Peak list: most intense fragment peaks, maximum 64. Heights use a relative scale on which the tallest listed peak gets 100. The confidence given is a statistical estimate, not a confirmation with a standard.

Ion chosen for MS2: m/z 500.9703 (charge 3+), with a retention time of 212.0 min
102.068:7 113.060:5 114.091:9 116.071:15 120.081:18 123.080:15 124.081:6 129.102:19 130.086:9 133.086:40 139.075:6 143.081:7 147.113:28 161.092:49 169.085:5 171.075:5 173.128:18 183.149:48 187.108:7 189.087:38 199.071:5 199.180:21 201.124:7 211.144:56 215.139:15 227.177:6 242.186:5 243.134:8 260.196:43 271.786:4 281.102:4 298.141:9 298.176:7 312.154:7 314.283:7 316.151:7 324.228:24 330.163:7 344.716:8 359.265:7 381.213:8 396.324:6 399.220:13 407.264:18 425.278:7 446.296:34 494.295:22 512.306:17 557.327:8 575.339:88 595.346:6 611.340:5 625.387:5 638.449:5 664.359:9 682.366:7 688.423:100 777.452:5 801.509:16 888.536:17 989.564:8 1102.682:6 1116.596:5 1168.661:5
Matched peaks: 129.102 [y1-H2O], 130.086 [y1-NH3], 147.113 [y1], 161.092 [a2], 171.075 [b2-H2O], 173.128 [SL-CO internal], 183.149 [PL-CO internal], 187.108 [SV internal], 189.087 [b2], 199.180 [LL-CO internal], 201.124 [SL internal], 211.144 [PL internal], 215.139 [y4-NH3²⁺], 227.177 [LL internal], 242.186 [y2-H2O], 243.134 [IE internal], 260.196 [y2], 298.141 [ESV-H2O internal], 298.176 [SPL internal], 312.154 [IES-H2O internal], 316.151 [ESV internal], 324.228 [PLL internal], 330.163 [IES internal], 344.716 [y6²⁺], 359.265 [y3], 381.213 [b4-H2O], 399.220 [b4], 425.278 [PLLT internal], 446.296 [y4], 494.295 [b5-H2O], 512.306 [b5], 557.327 [y5-H2O], 575.339 [y5], 595.346 [b6-H2O], 625.387 [PLLTSL internal], 688.423 [y6], 801.509 [y7], 888.536 [y8], 1102.682 [y10]
Putative IDs:
  TSPLLTSLIESVLK, probability 0.99
Molecular formula: C68H121N15O22
Precursor error: +5.3 ppm
Matched intensity: 78%
Order taken from the database: T1-S2, P3-L4

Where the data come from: The sample material stems from Homo sapiens. The protease here was trypsin. Frag. method: HCD.